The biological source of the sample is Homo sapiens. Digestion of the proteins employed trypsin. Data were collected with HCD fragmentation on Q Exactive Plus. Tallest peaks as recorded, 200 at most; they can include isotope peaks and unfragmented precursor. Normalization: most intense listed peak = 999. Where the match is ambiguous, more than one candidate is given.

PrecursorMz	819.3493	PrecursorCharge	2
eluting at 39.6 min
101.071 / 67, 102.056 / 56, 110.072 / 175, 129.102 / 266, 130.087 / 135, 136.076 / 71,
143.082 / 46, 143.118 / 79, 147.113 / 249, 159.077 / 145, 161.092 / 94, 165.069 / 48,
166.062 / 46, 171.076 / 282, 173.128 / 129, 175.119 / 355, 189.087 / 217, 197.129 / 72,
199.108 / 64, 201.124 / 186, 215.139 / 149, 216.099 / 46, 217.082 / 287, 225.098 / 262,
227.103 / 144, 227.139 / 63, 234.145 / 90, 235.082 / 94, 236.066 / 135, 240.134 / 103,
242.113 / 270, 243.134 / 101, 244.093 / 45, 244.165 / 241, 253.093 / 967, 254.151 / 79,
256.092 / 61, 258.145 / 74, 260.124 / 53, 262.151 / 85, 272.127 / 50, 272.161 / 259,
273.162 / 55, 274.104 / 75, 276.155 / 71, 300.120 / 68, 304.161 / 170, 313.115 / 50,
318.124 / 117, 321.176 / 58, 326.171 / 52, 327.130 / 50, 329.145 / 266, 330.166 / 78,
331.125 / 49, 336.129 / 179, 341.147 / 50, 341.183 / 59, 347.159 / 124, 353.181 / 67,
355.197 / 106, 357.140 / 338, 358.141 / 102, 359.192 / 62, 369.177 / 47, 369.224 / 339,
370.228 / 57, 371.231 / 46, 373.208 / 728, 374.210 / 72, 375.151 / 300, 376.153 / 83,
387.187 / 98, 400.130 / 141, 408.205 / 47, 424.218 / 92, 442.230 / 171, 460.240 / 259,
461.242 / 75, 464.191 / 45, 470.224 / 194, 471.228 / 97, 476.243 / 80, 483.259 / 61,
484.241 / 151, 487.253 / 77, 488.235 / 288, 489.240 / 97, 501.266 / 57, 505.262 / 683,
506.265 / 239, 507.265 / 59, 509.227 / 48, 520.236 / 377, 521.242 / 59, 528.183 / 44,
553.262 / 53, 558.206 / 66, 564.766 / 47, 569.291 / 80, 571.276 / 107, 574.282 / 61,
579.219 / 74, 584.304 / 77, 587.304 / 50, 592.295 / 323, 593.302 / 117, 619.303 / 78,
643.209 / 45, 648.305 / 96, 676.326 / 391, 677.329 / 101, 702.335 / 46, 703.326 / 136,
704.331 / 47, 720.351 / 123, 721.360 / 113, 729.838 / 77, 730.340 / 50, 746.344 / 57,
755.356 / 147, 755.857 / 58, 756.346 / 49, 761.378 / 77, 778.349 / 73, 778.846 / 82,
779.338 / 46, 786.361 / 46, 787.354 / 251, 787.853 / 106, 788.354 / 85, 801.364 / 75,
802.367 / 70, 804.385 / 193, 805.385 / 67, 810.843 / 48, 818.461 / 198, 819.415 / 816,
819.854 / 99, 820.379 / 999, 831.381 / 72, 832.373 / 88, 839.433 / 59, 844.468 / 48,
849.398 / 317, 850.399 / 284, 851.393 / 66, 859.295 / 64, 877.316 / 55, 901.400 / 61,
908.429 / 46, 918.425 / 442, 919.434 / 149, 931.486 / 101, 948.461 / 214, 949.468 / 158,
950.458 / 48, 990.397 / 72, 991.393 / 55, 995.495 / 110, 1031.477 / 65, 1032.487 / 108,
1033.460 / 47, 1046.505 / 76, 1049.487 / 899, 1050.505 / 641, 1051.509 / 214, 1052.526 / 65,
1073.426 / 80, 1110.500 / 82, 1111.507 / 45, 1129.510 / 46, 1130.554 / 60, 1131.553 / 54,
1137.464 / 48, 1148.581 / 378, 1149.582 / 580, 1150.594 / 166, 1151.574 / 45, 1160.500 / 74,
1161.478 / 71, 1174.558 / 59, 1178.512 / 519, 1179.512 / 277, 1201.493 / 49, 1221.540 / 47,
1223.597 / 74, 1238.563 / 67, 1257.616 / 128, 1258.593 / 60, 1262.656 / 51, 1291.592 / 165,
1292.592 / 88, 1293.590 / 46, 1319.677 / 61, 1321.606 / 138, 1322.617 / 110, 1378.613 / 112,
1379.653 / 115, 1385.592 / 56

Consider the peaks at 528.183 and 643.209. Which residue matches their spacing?
Delta = 115.026; match: aspartate (D) (residue mass 115.027).

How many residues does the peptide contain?
The peptide has 13 residues.

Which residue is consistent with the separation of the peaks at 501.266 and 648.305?
Subtraction gives 147.039, which matches the residue mass of methionine (M) with oxidation (147.035).

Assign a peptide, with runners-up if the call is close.
- DHM(ox)QDSFLM(ox)QPEK 0.99

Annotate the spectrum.
253.093 b2, 373.208 y3, 129.102 y1-H2O, 225.098 a2, 787.354 prec-CH4SO++, 147.113 y1, 336.129 b3-CH4SO, 110.072 imm H, 484.241 y4-NH3, 400.130 b3, 1321.606 y11-CH4SO, 130.087 y1-NH3, 1322.617 y11-CH4SO M+1, 995.495 y8, 787.853 prec-CH4SO++ M+1, 355.197 y3-H2O, 931.486 y8-CH4SO, 648.305 y5, 235.082 b2-H2O, 788.354 prec-CH4SO++ M+2, 1110.500 y9, 761.378 y6, 584.304 y5-CH4SO, 258.145 y2-H2O, 579.219 b5-CH4SO, 990.397 b8, 374.210 y3 M+1, 276.155 y2, 101.071 imm Q, 1238.563 y10, 859.295 b7-H2O, 483.259 y4-H2O, 501.266 y4, 1385.592 y11, 102.056 imm E, 991.393 b8 M+1, 877.316 b7, 1201.493 b10-CH4SO, 810.843 prec-NH3++, 1221.540 y10-NH3, 1111.507 y9 M+1, 464.191 b4-CH4SO, 643.209 b5, 528.183 b4

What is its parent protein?
Zinc finger MYM-type protein 2 (ZMYM2, Q9UBW7), residues 517 to 529.

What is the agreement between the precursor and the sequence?
From the calculated m/z, 819.3503, an error of -1.3 ppm follows.